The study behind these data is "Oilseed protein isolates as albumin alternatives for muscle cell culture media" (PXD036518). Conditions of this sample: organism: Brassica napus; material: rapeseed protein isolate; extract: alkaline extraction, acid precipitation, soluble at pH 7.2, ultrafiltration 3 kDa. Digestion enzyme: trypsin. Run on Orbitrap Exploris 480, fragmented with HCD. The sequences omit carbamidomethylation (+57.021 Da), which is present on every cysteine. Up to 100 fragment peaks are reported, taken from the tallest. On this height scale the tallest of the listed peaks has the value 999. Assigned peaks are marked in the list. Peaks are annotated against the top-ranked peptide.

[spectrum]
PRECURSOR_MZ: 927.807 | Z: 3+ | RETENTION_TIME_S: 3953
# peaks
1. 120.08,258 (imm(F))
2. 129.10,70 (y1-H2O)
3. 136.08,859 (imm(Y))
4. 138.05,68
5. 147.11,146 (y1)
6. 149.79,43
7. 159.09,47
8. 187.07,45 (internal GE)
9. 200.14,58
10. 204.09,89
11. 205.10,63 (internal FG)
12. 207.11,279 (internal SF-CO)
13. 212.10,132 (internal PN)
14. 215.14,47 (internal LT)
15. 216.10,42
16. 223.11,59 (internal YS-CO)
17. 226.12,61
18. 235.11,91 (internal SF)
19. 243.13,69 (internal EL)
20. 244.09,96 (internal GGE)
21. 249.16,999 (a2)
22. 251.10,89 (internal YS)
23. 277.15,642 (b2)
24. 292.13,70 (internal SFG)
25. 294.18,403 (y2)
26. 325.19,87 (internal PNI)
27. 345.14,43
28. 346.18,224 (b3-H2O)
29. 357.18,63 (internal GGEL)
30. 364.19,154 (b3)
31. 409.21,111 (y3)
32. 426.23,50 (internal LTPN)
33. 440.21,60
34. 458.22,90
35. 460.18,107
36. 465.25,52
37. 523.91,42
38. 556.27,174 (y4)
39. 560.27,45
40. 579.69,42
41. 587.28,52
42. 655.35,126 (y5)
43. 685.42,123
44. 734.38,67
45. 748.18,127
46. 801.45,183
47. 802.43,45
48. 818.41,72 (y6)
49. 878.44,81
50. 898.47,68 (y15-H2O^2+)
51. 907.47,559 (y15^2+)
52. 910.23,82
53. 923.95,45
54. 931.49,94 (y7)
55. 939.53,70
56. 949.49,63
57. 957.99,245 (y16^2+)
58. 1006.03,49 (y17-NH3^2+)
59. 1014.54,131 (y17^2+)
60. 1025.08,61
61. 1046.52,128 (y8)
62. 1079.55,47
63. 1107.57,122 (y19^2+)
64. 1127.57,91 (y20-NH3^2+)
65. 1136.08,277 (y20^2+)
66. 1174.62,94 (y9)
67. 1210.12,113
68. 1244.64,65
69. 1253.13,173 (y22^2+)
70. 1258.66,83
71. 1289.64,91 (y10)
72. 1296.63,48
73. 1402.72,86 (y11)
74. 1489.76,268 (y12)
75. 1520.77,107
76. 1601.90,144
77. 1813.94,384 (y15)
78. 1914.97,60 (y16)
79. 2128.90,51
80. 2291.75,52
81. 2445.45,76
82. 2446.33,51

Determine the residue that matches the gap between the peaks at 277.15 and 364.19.
The step is 87.04; serine (S) has residue mass 87.03 and matches it.

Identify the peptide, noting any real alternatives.
LYSFGGELTPNISIDKDLYVFDFK
Certainty: 99%